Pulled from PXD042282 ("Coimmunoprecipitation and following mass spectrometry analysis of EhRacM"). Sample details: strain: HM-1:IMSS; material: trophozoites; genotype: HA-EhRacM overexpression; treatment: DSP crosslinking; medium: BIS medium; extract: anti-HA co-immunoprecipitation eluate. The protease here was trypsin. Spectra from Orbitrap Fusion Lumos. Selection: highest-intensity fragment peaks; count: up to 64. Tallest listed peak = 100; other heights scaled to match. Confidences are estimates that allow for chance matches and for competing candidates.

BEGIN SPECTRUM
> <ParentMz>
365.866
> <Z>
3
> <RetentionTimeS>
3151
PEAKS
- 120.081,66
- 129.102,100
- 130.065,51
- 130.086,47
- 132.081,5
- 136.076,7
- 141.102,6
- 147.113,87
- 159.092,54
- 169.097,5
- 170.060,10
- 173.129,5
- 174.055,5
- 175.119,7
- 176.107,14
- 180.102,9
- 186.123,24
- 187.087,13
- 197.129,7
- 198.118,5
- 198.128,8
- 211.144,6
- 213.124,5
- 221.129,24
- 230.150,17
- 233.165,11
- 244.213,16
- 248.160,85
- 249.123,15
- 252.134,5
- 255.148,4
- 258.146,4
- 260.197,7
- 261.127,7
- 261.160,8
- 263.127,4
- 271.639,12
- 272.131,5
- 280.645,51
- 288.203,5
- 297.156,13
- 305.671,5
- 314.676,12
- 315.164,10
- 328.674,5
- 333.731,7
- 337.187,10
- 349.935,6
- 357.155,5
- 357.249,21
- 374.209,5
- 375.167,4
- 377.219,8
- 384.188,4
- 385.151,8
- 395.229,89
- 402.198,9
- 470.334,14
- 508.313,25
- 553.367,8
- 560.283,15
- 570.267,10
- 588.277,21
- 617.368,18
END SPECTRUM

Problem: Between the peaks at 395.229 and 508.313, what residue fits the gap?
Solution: Gap 113.084: leucine or isoleucine (L/I), residue mass 113.084.

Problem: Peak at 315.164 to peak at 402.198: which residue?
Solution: The match is serine (S): gap 87.034, residue mass 87.032.

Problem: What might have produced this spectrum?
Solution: GKESWLFTK
Confidence: 99%

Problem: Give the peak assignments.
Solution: 129.102: y1-H2O, 395.229: y3, 147.113: y1, 248.160: y2, 120.081: immonium F, 159.092: immonium W, 130.086: y1-NH3, 508.313: y4, 186.123: b2, 221.129: FT-CO internal, 588.277: b5, 230.150: y2-H2O, 560.283: a5, 249.123: FT internal, 297.156: b3-H2O, 233.165: LF-CO internal, 315.164: b3, 570.267: b5-H2O, 402.198: b4, 261.160: LF internal, 377.219: y3-H2O, 198.118: y3++, 169.097: b2-NH3, 384.188: b4-H2O, 258.146: KE internal

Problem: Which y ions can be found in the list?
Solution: y1, y2, y3 and y4.

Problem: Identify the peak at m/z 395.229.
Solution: That's y3 at m/z 395.229, in other words the last 3 residues (FTK), charge 1+.

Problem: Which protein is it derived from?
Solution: 60S ribosomal protein L27, putative (EHI_183480, C4M727), residues 128 to 136; the same sequence is also encoded elsewhere (other genes: 1).

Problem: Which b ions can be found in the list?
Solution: b2, b3, b4 and b5.